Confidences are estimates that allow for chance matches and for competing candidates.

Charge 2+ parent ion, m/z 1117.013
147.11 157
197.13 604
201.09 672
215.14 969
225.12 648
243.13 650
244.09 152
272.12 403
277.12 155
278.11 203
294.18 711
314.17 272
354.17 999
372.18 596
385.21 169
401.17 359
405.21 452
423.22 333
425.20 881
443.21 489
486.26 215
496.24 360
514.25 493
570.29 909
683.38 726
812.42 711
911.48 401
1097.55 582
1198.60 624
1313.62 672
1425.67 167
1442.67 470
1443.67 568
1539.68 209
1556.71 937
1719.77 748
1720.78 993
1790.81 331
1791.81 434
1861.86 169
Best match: EIEAAYNEDTGEVELFEFK
Match probability: 99%
Calculated mass: 2232.0110 Da
Fragment matches:
m/z 147.11: y1
m/z 201.09: int(EA)
m/z 215.14: a2
m/z 225.12: b2-H2O
m/z 243.13: b2
m/z 244.09: int(NE)
m/z 272.12: int(EAA)
m/z 277.12: int(FE)
m/z 278.11: int(YN)
m/z 294.18: y2
m/z 314.17: int(IEA)
m/z 354.17: b3-H2O
m/z 372.18: b3
m/z 385.21: int(IEAA)
m/z 405.21: y3-H2O
m/z 423.22: y3
m/z 425.20: b4-H2O
m/z 443.21: b4
m/z 486.26: a5
m/z 496.24: b5-H2O
m/z 514.25: b5
m/z 570.29: y4
m/z 683.38: y5
m/z 812.42: y6
m/z 911.48: y7
m/z 1097.55: y9
m/z 1198.60: y10
m/z 1313.62: y11
m/z 1442.67: y12
m/z 1443.67: y12 M+1
m/z 1539.68: y13-NH3
m/z 1556.71: y13
m/z 1719.77: y14
m/z 1720.78: y14 M+1
m/z 1790.81: y15
m/z 1791.81: y15 M+1
m/z 1861.86: y16

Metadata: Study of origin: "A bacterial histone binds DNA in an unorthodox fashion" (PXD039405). The sample: organism: Bdellovibrio bacteriovorus; material: cells; extract: whole cell extract; method: Q Exactive, HCD, 120 min gradient. Digest: trypsin. Fragmentation used: HCD.